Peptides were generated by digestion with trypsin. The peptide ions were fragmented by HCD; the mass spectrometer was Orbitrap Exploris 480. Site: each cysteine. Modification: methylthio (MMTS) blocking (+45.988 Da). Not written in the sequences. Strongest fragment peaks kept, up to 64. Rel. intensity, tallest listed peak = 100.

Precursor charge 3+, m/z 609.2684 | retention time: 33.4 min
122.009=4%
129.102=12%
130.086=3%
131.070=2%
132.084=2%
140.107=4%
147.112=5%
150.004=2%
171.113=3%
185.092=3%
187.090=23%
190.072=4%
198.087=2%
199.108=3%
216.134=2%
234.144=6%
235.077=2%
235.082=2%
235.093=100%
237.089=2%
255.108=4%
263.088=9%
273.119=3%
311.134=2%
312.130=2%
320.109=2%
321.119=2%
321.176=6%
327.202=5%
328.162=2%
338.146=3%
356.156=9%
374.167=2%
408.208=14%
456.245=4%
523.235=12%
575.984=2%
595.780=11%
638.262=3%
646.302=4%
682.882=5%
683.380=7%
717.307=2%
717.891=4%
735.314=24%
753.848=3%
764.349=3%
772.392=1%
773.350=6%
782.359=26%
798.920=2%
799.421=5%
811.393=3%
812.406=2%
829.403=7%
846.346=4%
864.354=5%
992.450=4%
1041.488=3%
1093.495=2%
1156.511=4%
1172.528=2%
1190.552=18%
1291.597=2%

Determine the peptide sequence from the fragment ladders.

The precursor sits at m/z 609.2684 with charge 3+, so the neutral mass is 1824.783 Da.

Reading from the C-terminal end, the y series starts at water plus a proton (19.018):
y1 147.112: +128.094 = K
y2 234.144: +87.032 = S
y3 321.176: +87.032 = S
y4 408.208: +87.032 = S
y5 523.235: +115.027 = a mass that would fit D
y6 638.262: +115.027 = D
y7 735.314: +97.052 = P
y8 864.354: +129.040 = E
y9 992.450: +128.096 = K
y10 1093.495: +101.045 = T
y11 1190.552: +97.057 = P
y12 1291.597: +101.045 = T
Going from the last y ion to the whole peptide (MH+): 534.19 = a gap that this step does not resolve

The b series is read from the N-terminus and starts from a proton (1.007):
b2 263.088: +262.081 = a gap that fits C(+45.99) + L/I, or D + F, or D + M(+15.99), or M + M (order open)
b3 320.109: +57.021 = G

Joining the ladders at b 320.109 and y 1291.597: 215.09 = a gap that fits N + T, or Q + S (order open)

Reading, N- to C-terminus: [262.081]G[215.09]TPTKEPD[115.027]SSSK (unresolved stretches are given as masses).

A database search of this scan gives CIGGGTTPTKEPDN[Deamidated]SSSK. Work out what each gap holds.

C[Methylthio]I weighs 262.081, for the gap of 262.081.
GGT weighs 215.091, for the gap of 215.09.
N[Deamidated] weighs 115.027, for the gap of 115.027.
The peptide's calculated mass is 1824.787 Da.

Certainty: confident, 99%
Assigned peaks: a1 at 122.009, y1-H2O at 129.102, y1-NH3 at 130.086, y1 at 147.112, IG internal at 171.113, TP internal at 199.108, y2-H2O at 216.134, y2 at 234.144, a2 at 235.093, b2 at 263.088, GGGT internal at 273.119, b3 at 320.109, y3 at 321.176, PTK internal at 327.202, y4 at 408.208, PTKE internal at 456.245, y5 at 523.235, y11++ at 595.780, y6 at 638.262, y12++ at 646.302, y7-H2O at 717.307, y7 at 735.314, y15++ at 753.848, y16-H2O++ at 773.350, y16++ at 782.359, y8-H2O at 846.346, y8 at 864.354, y9 at 992.450, y10 at 1093.495, y11 at 1190.552, y12 at 1291.597